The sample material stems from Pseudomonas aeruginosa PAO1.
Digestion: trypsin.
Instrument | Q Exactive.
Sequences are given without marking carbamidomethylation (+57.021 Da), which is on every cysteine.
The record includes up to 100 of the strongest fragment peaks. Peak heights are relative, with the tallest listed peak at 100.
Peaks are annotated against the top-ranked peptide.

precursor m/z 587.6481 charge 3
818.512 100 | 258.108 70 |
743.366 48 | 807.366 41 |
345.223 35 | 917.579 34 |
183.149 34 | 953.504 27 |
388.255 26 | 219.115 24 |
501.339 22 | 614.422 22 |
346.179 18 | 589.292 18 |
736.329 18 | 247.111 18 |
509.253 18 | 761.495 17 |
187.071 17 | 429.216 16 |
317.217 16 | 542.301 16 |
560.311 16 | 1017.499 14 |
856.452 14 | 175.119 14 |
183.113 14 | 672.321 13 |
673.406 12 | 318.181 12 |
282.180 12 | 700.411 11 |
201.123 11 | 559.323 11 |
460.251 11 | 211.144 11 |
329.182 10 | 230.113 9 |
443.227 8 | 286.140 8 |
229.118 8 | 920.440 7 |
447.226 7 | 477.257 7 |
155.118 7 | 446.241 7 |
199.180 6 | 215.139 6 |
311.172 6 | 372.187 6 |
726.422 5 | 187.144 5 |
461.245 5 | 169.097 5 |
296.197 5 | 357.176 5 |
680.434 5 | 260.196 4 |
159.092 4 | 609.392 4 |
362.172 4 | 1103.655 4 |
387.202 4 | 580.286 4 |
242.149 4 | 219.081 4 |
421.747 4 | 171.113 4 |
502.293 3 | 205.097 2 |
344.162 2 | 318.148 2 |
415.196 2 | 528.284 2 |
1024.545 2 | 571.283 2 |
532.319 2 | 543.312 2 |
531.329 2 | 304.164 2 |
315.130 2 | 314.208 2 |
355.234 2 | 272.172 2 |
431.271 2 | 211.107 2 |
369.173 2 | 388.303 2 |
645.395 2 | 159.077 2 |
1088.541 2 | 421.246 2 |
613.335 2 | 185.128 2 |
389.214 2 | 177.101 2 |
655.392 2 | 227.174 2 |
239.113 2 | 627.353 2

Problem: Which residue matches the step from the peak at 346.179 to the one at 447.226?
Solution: The interval measures 101.047 and matches threonine (T), residue mass 101.048.

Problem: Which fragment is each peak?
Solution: [(175.12, "y1"), (183.11, "b2-CH4SO"), (219.12, "a2"), (247.11, "b2"), (282.18, "b3-CH4SO"), (286.14, "int DGL"), (296.20, "int VTL-H2O"), (314.21, "int VTL"), (318.18, "a3"), (345.22, "y3"), (346.18, "b3"), (429.22, "b4-H2O"), (443.23, "y4-NH3"), (447.23, "b4"), (460.25, "y4"), (477.26, "y9-CH4SO^2+"), (509.25, "y9^2+"), (532.32, "a5"), (542.30, "b5-H2O"), (560.31, "b5"), (571.28, "y5-H2O"), (589.29, "y5"), (609.39, "b6-CH4SO"), (680.43, "b7-CH4SO"), (726.42, "b7-H2O"), (736.33, "y6"), (743.37, "y7-CH4SO"), (807.37, "y7"), (856.45, "y8-CH4SO"), (920.44, "y8"), (953.50, "y9-CH4SO"), (1017.50, "y9"), (1024.55, "y10-CH4SO"), (1088.54, "y10")]

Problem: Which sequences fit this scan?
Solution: M(ox)VVTLIAPIAM(ox)EDGLR
Match confidence: almost certain, 99%

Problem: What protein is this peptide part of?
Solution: Elongation factor Tu (tufA, P09591), residues 362 to 377.